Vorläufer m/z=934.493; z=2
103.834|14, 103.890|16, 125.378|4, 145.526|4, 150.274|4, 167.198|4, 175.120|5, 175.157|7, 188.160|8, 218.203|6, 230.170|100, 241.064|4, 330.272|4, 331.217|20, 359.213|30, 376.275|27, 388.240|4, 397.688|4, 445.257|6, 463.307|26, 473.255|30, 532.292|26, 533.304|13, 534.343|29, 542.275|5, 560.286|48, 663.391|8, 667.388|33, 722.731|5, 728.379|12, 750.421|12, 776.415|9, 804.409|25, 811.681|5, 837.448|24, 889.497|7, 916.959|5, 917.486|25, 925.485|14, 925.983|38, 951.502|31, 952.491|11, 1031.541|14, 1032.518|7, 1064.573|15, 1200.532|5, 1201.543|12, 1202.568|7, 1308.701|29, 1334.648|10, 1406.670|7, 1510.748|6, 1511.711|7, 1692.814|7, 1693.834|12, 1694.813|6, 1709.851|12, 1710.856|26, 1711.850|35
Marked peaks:
mz,ion
376.275,y1
463.307,y2
534.343,y3
663.391,y4
750.421,y5
837.448,y6
951.502,y7
1064.573,y8
1308.701,y10
359.213,b1
473.255,b2
560.286,b3
804.409,b5
917.486,b6
1031.541,b7
1334.648,b10
542.275,b3-H2O
331.217,a1
445.257,a2
532.292,a3
776.415,a5
889.497,a6
925.485,prec-H2O^2+
925.983,prec-NH3^2+
230.170,cleaved tag
Peptide: (tmt)-ENSPFLNSSEASK(tmt) [99%]
Molecular formula: C75[13C]8H132N18[15N]2O28 | Monoisotopic mass: 1866.9729 Da | Matched intensity: 65% | Protein: Solute carrier family 12 member 4 (SLC12A4, A0A3Q2U2M5) | Position in protein: 98-110 | Protein's organism: Gallus gallus | Measured neutral mass: 1866.971 Da | Order not shown by the fragments: P4-F5

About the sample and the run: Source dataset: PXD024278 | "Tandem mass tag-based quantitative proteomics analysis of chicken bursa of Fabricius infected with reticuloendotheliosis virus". The sample is from Gallus gallus. Conditions of this sample: strain: specific-pathogen-free chicken; material: bursa of Fabricius; fraction: 8. The peptides come from proteins digested with trypsin. Measured on Q Exactive Plus (HCD).